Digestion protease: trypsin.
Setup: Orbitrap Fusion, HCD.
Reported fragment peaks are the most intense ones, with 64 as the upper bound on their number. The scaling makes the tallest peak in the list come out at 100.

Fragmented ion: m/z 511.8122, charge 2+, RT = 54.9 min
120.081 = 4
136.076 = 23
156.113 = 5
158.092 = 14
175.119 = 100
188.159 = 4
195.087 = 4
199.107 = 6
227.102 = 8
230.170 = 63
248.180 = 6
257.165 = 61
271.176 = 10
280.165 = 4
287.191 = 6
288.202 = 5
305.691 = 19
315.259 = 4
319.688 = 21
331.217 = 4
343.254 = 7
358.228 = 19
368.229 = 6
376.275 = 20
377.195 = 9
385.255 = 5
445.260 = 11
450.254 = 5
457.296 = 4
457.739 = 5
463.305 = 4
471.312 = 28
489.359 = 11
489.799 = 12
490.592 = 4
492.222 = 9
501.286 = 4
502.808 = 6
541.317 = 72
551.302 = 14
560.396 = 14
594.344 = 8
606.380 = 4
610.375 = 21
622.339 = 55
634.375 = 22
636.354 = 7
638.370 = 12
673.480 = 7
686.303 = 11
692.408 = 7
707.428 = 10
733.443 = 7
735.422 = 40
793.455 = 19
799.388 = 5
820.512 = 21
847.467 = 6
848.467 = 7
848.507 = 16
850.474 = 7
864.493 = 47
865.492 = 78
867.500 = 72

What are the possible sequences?
1) [+229.1629]-GYTALLR, almost certain

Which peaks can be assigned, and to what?
m/z 175.119: y1
m/z 230.170: tag ion
m/z 622.339: b4
m/z 735.422: b5
m/z 136.076: Imm-Y
m/z 820.512: a6
m/z 848.507: b6
m/z 551.302: b3
m/z 158.092: y1-NH3
m/z 271.176: y2-NH3
m/z 707.428: a5
m/z 594.344: a4
m/z 502.808: precursor-H2O++
m/z 287.191: b1
m/z 450.254: b2
m/z 288.202: y2

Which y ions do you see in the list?
y1 and y2.